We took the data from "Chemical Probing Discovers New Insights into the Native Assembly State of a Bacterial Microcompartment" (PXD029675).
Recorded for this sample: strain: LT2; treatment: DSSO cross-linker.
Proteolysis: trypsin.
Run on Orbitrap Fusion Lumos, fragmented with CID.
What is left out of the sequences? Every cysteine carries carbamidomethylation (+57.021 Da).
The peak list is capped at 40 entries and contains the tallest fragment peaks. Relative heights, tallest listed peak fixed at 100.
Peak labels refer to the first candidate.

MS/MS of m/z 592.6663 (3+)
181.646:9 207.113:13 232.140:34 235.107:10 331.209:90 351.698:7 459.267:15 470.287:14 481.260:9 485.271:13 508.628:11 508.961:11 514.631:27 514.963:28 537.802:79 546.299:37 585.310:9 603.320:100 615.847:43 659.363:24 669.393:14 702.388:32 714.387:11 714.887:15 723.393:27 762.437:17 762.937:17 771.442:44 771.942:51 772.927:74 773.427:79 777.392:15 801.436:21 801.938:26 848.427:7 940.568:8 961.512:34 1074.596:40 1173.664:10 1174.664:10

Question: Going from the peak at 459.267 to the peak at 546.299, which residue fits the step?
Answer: The observed gap, 87.032, agrees with the residue mass of serine (S), 87.032.

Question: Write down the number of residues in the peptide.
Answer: Residue count: 17.

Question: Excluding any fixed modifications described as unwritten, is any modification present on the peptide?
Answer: No modification to report.

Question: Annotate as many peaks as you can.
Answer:
- 232.140: y2
- 331.209: y3
- 459.267: y4
- 546.299: y5
- 603.320: y6
- 702.388: y7
- 351.698: y7++
- 771.442: y15++
- 514.631: y15+++
- 235.107: b2
- 777.392: b7
- 848.427: b8
- 961.512: b9
- 1074.596: b10
- 1173.664: b11
- 585.310: y6-H2O
- 762.437: y15-H2O++
- 762.937: y15-NH3++
- 207.113: a2
- 514.963: y15+++ isotope
- 771.942: y15++ isotope
- 1174.664: b11 isotope

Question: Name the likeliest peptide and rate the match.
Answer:
1) YAPFNAIALLVGSQVGR (confidence 0.99)